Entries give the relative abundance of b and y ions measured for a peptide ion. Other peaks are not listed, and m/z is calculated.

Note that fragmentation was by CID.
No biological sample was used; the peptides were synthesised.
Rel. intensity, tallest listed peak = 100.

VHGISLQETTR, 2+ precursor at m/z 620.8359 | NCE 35
175.119 1 y1
237.135 28 b2
276.167 3 y2
294.156 17 b3
368.211 1 b7(2+)
377.214 5 y3
407.240 9 b4
474.261 2 y8(2+)
494.272 3 b5
506.257 5 y4
533.780 1 b10(2+)
571.302 45 y10(2+)
607.356 5 b6
634.315 11 y5
735.415 3 b7
747.400 8 y6
834.432 39 y7
864.457 6 b8
947.516 8 y8
965.505 2 b9
1004.537 100 y9
1066.553 2 b10
1141.596 1 y10

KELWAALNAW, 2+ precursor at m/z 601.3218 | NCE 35
205.097 29 y1
258.145 4 b2
276.134 19 y2
350.195 1 b6(2+)
371.229 16 b3
390.177 22 y3
406.737 1 b7(2+)
463.758 3 b8(2+)
499.277 40 b9(2+)
503.261 30 y4
557.308 41 b4
574.298 22 y5
628.345 46 b5
645.336 22 y6
699.382 49 b6
812.466 61 b7
831.415 15 y7
926.509 28 b8
944.499 3 y8
997.547 100 b9
1073.542 1 y9

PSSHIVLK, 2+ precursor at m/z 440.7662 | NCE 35
147.113 32 y1
185.092 31 b2
205.095 1 b4(2+)
260.197 29 y2
272.124 8 b3
305.208 7 y5(2+)
311.171 18 b6(2+)
348.724 28 y6(2+)
359.265 24 y3
367.713 22 b7(2+)
392.240 41 y7(2+)
409.183 87 b4
472.349 14 y4
522.267 17 b5
609.408 17 y5
621.336 61 b6
696.440 100 y6
734.420 72 b7
783.472 84 y7

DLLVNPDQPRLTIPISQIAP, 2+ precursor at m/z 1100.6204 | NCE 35
342.202 4 b3
428.250 1 y4
441.271 5 b4
515.282 1 y5
555.314 6 b5
628.366 2 y6
631.349 1 b11(2+)
652.366 2 b6
653.398 1 y12(2+)
681.872 1 b12(2+)
717.427 1 y13(2+)
725.419 46 y7
738.414 1 b13(2+)
767.393 3 b7
774.941 1 y14(2+)
786.941 1 b14(2+)
823.467 25 y15(2+)
838.503 7 y8
843.483 3 b15(2+)
880.489 25 y16(2+)
895.452 16 b8
930.023 5 y17(2+)
939.551 1 y9
951.028 9 b17(2+)
986.565 21 y18(2+)
992.505 2 b9
1052.635 2 y10
1148.606 2 b10
1208.736 2 y11
1261.690 4 b11
1305.789 26 y12
1362.738 7 b12
1433.848 7 y13
1475.822 100 b13
1548.874 1 y14
1572.874 2 b14
1645.927 19 y15
1685.958 6 b15
1759.970 6 y16
1772.990 2 b16
1859.039 1 y17
1901.049 1 b17
1972.123 1 y18

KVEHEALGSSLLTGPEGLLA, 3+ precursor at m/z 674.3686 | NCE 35
203.139 1 y2
228.171 1 b2
312.161 1 b5(2+)
316.223 1 y3
347.680 1 b6(2+)
357.213 1 b3
373.245 1 y4
404.222 1 b7(2+)
432.732 1 b8(2+)
476.248 1 b9(2+)
494.272 1 b4
502.287 1 y5
519.764 1 b10(2+)
576.306 7 b11(2+)
599.340 1 y6
623.315 1 b5
632.848 12 b12(2+)
656.361 5 y7
683.372 10 b13(2+)
694.352 1 b6
711.883 2 b14(2+)
757.409 3 y8
760.409 1 b15(2+)
807.436 1 b7
824.931 3 b16(2+)
853.441 14 b17(2+)
864.457 1 b8
870.493 2 y9
897.468 1 y18(2+)
909.983 100 b18(2+)
951.489 1 b9
966.525 10 b19(2+)
983.577 1 y10
1038.521 1 b10
1070.609 1 y11
1151.605 1 b11
1157.641 1 y12
1214.663 1 y13
1264.690 1 b12
1327.747 1 y14
1365.737 1 b13

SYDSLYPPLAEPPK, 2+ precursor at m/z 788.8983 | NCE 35
244.166 1 y2
251.103 1 b2
341.218 8 y3
366.130 2 b3
424.747 1 y8(2+)
453.162 1 b4
470.261 1 y4
541.298 1 y5
562.821 1 y10(2+)
566.246 10 b5
606.337 1 y11(2+)
654.382 1 y6
663.851 1 y12(2+)
729.309 37 b6
745.382 1 y13(2+)
751.435 1 y7
826.362 1 b7
848.488 100 y8
923.415 1 b8
1011.551 43 y9
1036.499 2 b9
1107.536 2 b10
1124.635 2 y10
1211.667 2 y11
1236.578 13 b11
1326.694 2 y12
1333.631 1 b12
1430.684 1 b13

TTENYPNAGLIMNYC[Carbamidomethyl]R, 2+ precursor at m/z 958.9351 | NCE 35
332.145 1 b3
335.150 4 y2
446.188 4 b4
498.213 6 y3
549.265 1 y9(2+)
606.287 1 y10(2+)
609.251 22 b5
612.256 19 y4
654.813 8 y11(2+)
706.304 1 b6
736.345 4 y12(2+)
743.296 39 y5
793.366 6 y13(2+)
820.347 2 b7
856.380 29 y6
891.384 6 b8
908.411 1 y15(2+)
948.406 1 b9
969.464 4 y7
1026.486 23 y8
1061.490 7 b10
1097.523 8 y9
1174.574 10 b11
1211.566 3 y10
1305.614 7 b12
1308.619 100 y11
1419.657 2 b13
1471.682 6 y12
1582.721 2 b14
1585.725 2 y13
1714.768 1 y14
1742.751 1 b15

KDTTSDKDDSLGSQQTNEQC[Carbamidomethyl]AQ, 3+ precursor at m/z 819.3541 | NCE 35
244.129 1 b2
345.177 1 b3
378.144 5 y3
388.693 1 b7(2+)
446.206 2 b8(2+)
446.225 2 b4
503.720 6 b9(2+)
506.203 4 y4
533.257 2 b5
547.236 4 b10(2+)
603.778 17 b11(2+)
632.289 6 b12(2+)
635.245 2 y5
648.284 4 b6
675.805 10 b13(2+)
739.834 20 b14(2+)
749.288 6 y6
776.378 3 b7
803.863 20 b15(2+)
850.336 7 y7
854.387 13 b16(2+)
891.405 1 b8
904.889 3 y16(2+)
911.409 14 b17(2+)
962.403 2 y17(2+)
975.930 21 b18(2+)
978.395 7 y8
1005.919 4 y18(2+)
1006.432 4 b9
1039.959 34 b19(2+)
1056.443 1 y19(2+)
1106.453 5 y9
1119.974 41 b20(2+)
1155.493 100 b21(2+)
1164.480 1 y21(2+)
1193.485 4 y10
1206.548 1 b11
1250.507 11 y11
1263.570 1 b12
1350.602 1 b13
1363.591 2 y12
1450.623 1 y13
1478.661 1 b14
1565.650 1 y14
1606.719 1 b15
1707.767 1 b16

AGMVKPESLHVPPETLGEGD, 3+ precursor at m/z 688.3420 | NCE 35
244.138 7 b5(2+)
260.106 2 b3
292.665 1 b6(2+)
320.109 5 y3
357.186 3 b7(2+)
359.175 18 b4
377.130 24 y4
457.244 1 b9(2+)
487.270 1 b5
490.214 12 y5
525.774 11 b10(2+)
575.308 55 b11(2+)
575.772 55 y11(2+)
584.323 1 b6
591.262 22 y6
623.834 8 b12(2+)
632.314 2 y12(2+)
672.361 6 b13(2+)
675.830 18 y13(2+)
713.365 2 b7
720.305 1 y7
736.882 66 b14(2+)
740.352 2 y14(2+)
787.406 79 b15(2+)
788.878 6 y15(2+)
800.397 2 b8
817.357 4 y8
852.926 19 y16(2+)
872.459 100 b17(2+)
902.460 13 y17(2+)
913.481 2 b9
914.410 10 y9
965.491 26 b19(2+)
967.980 6 y18(2+)
996.491 1 y19(2+)
1013.479 1 y10
1050.540 1 b10
1149.609 6 b11
1150.537 4 y11
1246.661 1 b12
1343.714 1 b13

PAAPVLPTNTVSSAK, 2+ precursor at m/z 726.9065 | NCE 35
218.150 1 y2
240.134 11 b3
305.182 1 y3
337.187 2 b4
392.214 2 y4
436.255 8 b5
452.740 2 y9(2+)
491.282 1 y5
509.282 2 y10(2+)
549.340 42 b6
558.817 1 y11(2+)
592.330 1 y6
607.343 52 y12(2+)
642.862 41 y13(2+)
646.392 1 b7
678.380 1 y14(2+)
706.373 1 y7
747.440 1 b8
807.421 2 y8
861.483 1 b9
904.473 100 y9
962.531 1 b10
1017.557 22 y10
1061.599 1 b11
1116.626 5 y11
1148.631 1 b12
1213.679 62 y12
1235.663 1 b13
1284.716 5 y13
1306.700 1 b14
1355.753 1 y14

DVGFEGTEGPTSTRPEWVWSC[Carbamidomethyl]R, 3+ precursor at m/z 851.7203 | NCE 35
272.124 2 b3
335.150 1 y2
354.168 1 y5(2+)
419.193 5 b4
422.182 1 y3
447.208 1 y6(2+)
511.729 1 y7(2+)
548.235 9 b5
560.256 3 y8(2+)
605.257 2 b6
608.261 5 y4
638.306 8 y9(2+)
688.830 8 y10(2+)
706.304 6 b7
707.329 3 y5
717.828 6 b14(2+)
732.346 11 y11(2+)
766.355 1 b15(2+)
830.876 3 b16(2+)
831.396 25 y13(2+)
835.347 14 b8
859.907 55 y14(2+)
892.368 4 b9
893.409 5 y6
923.916 1 b17(2+)
924.428 29 y15(2+)
973.450 4 b18(2+)
974.952 15 y16(2+)
989.421 1 b10
1003.463 100 y17(2+)
1022.451 1 y7
1067.984 77 y18(2+)
1090.469 3 b11
1119.504 8 y8
1141.518 9 y19(2+)
1177.501 1 b12
1190.021 1 b21(2+)
1219.563 1 y21(2+)
1275.605 1 y9
1278.548 1 b13
1376.653 1 y10
1434.650 1 b14
1463.685 1 y11
1660.745 1 b16